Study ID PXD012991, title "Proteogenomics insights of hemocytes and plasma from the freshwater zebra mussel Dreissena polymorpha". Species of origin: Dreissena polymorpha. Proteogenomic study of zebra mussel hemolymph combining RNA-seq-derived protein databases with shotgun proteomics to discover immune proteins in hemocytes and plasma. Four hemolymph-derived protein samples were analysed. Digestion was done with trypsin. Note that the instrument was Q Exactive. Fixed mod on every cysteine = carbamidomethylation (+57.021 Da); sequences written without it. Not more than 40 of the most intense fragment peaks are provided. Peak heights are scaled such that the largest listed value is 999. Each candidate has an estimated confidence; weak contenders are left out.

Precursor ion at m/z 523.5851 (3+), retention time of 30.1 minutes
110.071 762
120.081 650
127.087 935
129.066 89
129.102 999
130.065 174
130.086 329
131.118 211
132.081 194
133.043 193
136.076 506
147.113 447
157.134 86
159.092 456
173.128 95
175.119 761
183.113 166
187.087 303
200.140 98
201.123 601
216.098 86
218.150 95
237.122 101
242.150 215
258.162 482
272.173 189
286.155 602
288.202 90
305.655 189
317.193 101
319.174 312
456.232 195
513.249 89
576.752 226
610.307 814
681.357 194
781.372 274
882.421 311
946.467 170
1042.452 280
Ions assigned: 175.119 -> y1 +R; 319.174 -> y3 +GS; 456.232 -> y4 +H; 513.249 -> y5 +G; 610.307 -> y6 +P; 305.655 -> y6²⁺; 781.372 -> y8 +GN; 882.421 -> y9 +T; 1042.452 -> y10 +C; 286.155 -> b2 +VW; 576.752 -> y11-H2O²⁺; 258.162 -> a2; 242.150 -> int(IQ); 110.071 -> immonium H; 133.043 -> immonium C(cam); 159.092 -> immonium W
Ranking:
#1 VWIQCTGNPGHGSR (99%)
Formula: C66H101N23O20S | Explained intensity: 47% | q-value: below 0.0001 | Neutral mass: 1567.733 Da | Stretches of unproven order: V1-W2, I3-Q4, G7-N8, G12-S13